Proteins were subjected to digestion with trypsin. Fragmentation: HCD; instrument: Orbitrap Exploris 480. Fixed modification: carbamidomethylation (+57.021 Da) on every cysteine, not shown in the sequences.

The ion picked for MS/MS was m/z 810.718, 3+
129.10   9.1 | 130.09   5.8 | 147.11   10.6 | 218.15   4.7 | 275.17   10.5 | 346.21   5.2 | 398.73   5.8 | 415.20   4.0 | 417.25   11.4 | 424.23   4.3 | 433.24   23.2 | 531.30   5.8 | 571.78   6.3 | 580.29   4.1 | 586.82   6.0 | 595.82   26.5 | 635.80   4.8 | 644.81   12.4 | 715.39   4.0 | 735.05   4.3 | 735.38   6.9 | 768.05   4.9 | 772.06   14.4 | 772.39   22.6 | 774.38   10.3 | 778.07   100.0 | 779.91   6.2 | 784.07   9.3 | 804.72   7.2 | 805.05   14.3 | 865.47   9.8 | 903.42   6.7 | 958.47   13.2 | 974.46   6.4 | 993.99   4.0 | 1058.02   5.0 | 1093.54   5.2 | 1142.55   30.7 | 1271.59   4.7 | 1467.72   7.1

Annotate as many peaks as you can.
y1 +K 147.11 | y2 +A 218.15 | y3 +G 275.17 | y4 +A 346.21 | y5 +A 417.25 | y10 774.38 | y11 +E 903.42 | y12 +A 974.46 | y14 +PA 1142.55 | y14++ 571.78 | y15 +E 1271.59 | y17 +PV 1467.72 | b3 +EER 415.20 | b6++ +PRK 398.73 | b9++ +S[+79.9663]PV 580.29 | b10++ +E 644.81 | y1-H2O 129.10 | y1-NH3 130.09 | b7-H3PO4 865.47 | b7-H3PO4++ 433.24 | b9-H3PO4++ 531.30 | b10-H3PO4++ 595.82 | b10-H2O++ 635.80 | b13-H3PO4++ 715.39 | b14-H3PO4++ 779.91 | b19-H3PO4++ 958.47 | b20-H3PO4++ 993.99 | b22-H3PO4++ 1058.02 | b23-H3PO4++ 1093.54 | precursor-H3PO4+++ 778.07 | precursor-H2O+++ 804.72 | precursor-NH3+++ 805.05

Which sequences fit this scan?
EERPRKS[+79.9663]PVEPAAEGGAGDAAGAK
ID confidence: confident, 98%
Lower-ranked matches: none

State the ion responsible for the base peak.
The ion precursor-H3PO4+++ accounts for m/z 778.07: the whole peptide after loss of phosphoric acid.

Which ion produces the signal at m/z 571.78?
m/z 571.78: y14++, the last 14 residues (PAAEGGAGDAAGAK), charge 2+.